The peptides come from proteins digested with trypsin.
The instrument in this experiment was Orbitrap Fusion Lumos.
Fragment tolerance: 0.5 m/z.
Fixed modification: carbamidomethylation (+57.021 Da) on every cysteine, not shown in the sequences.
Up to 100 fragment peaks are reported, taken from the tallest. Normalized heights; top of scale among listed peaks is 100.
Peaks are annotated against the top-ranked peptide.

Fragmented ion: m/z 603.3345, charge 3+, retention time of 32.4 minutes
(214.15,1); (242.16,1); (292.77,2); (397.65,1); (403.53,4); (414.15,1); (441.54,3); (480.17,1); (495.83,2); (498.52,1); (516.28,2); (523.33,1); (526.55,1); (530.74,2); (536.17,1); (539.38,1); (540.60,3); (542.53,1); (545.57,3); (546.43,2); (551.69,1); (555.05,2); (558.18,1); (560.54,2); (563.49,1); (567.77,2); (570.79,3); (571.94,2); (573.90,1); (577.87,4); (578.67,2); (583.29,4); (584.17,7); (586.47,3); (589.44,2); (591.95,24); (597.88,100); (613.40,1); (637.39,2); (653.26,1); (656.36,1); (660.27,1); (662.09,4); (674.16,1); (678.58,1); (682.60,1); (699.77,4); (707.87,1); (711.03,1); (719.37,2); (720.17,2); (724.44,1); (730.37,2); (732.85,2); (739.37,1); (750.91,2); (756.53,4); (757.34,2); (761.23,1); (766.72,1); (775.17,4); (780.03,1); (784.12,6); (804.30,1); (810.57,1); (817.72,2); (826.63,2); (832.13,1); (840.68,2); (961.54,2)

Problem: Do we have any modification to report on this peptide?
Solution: No reportable modification.

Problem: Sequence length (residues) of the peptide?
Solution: The peptide is 14 residues long.

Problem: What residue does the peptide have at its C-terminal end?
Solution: R, arginine.

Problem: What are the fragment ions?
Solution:
y_8^2+: 540.60
y_10^2+: 662.09
y_12^2+: 784.12
b_13^2+: 817.72
y_12-H2O^2+: 775.17
b_5-H2O: 583.29

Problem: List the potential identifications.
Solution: {"QLEDDKPRLERRPR": "very high"}

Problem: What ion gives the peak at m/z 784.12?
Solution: m/z 784.12 corresponds to y_12^2+, i.e. the last 12 residues (EDDKPRLERRPR), charge 2+.